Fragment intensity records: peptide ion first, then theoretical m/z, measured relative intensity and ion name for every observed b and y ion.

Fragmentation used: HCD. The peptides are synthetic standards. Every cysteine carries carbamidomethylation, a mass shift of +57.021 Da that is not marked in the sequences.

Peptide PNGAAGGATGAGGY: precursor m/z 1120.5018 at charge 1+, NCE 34
182.081 11 <y1> / 212.103 47 <b2>
239.103 10 <y2> / 269.124 100 <b3>
296.124 17 <y3> / 340.162 91 <b4>
367.161 11 <y4> / 411.199 28 <b5>
424.183 19 <y5> / 468.220 33 <b6>
525.242 46 <b7> / 596.279 27 <b8>
653.289 7 <y8> / 697.326 6 <b9>
710.310 8 <y9> / 754.348 5 <b10>
781.348 3 <y10> / 825.385 4 <b11>
882.406 1 <b12> / 909.406 2 <y12>
939.428 2 <b13>

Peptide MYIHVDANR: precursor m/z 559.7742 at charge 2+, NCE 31
175.119 7 <y1> / 295.111 50 <b2>
356.180 100 <y6^2+> / 360.199 28 <y3>
408.195 4 <b3> / 412.722 31 <y7^2+>
475.226 42 <y4> / 494.254 15 <y8^2+>
545.254 11 <b4> / 574.294 76 <y5>
644.323 4 <b5> / 711.353 94 <y6>
759.349 2 <b6> / 824.437 38 <y7>
987.501 12 <y8>

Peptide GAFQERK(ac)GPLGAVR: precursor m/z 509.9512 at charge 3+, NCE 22
129.066 10 <b2> / 276.134 22 <b3>
306.695 33 <y6^2+> / 335.206 6 <y7^2+>
345.224 4 <y3> / 402.246 39 <y4>
404.193 6 <b4> / 420.259 1 <y8^2+>
430.225 10 <b7^2+> / 458.735 25 <b8^2+>
498.309 19 <y9^2+> / 507.262 8 <b9^2+>
515.330 10 <y5> / 533.235 3 <b5>
562.830 75 <y10^2+> / 563.804 19 <b10^2+>
592.315 3 <b11^2+> / 612.383 32 <y6>
626.860 100 <y11^2+> / 669.404 12 <y7>
689.337 3 <b6> / 700.394 87 <y12^2+>
839.510 3 <y8> / 859.442 4 <b7>
916.464 17 <b8>

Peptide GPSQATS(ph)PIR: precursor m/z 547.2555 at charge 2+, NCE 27
155.081 44 <b2> / 175.119 29 <y1>
242.114 31 <b3> / 288.203 3 <y2>
370.172 27 <b4> / 385.256 59 <y3>
426.702 12 <y7^2+> / 441.209 19 <b5>
470.218 7 <y8^2+> / 518.745 32 <y9^2+>
542.257 7 <b6> / 552.254 25 <y4>
653.302 59 <y5> / 724.339 100 <y6>
852.398 14 <y7> / 939.430 80 <y8>

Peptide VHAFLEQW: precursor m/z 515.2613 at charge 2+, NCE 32
205.097 100 <y1> / 237.135 67 <b2>
308.172 95 <b3> / 333.156 8 <y2>
349.187 4 <b6^2+> / 455.240 81 <b4>
568.324 79 <b5> / 697.367 71 <b6>
825.425 38 <b7>

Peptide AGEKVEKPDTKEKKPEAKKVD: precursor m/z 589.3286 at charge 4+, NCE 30
393.721 100 <y7^2+> / 457.769 14 <y8^2+>
467.608 86 <y12^3+> / 477.748 29 <b9^2+>
485.272 14 <b5> / 521.816 14 <y9^2+>
523.626 86 <b14^3+> / 538.302 57 <y14^3+>
581.000 14 <y15^3+> / 614.314 29 <b6>
656.841 29 <b12^2+> / 657.037 43 <y17^3+>
699.735 14 <y18^3+> / 700.909 29 <y12^2+>
708.067 14 <b19^3+> / 720.888 29 <b13^2+>
784.936 43 <b14^2+> / 786.436 43 <y7>
806.949 29 <y14^2+> / 954.489 29 <b9>